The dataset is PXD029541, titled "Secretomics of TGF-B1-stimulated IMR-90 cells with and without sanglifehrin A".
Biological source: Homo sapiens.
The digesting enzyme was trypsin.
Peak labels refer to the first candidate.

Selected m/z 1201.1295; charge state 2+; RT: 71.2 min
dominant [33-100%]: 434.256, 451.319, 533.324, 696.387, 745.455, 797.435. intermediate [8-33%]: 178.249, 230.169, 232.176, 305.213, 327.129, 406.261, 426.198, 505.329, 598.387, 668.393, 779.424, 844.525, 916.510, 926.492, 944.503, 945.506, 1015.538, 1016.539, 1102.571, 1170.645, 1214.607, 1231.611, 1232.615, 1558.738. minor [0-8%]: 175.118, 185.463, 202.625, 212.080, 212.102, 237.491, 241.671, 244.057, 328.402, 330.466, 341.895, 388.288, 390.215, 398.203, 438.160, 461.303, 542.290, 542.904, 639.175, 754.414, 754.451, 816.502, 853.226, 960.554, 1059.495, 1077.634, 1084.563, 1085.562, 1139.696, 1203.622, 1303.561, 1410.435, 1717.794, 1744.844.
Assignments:
- 434.256: b1
- 533.324: b2
- 696.387: b3
- 451.319: y1
- 745.455: y3
- 797.435: b4
- 327.129: int. PND
- 598.387: y2
- 305.213: tag ion
- 1016.539: b6 isotope
- 1015.538: b6
- 1170.645: y7
- 945.506: b5 isotope
- 406.261: a1
- 844.525: y4
- 944.503: b5
- 779.424: b4-H2O
- 1102.571: b7
- 505.329: a2
- 916.510: a5
- 668.393: a3
- 926.492: b5-H2O
- 1231.611: b8
- 426.198: int. PNDV
- 1085.562: b7-H2O isotope
- 1203.622: a8
- 1084.563: b7-H2O
- 212.102: int. PN
Candidates, best first:
* [+304.2071]-EVYTFASEPNDVFFK[+304.2071]: confident
PTMs: a TMTpro tag on the N-terminus and a TMTpro tag on K15
Calculated mass: 2400.2499 Da
Error: -2.3 ppm
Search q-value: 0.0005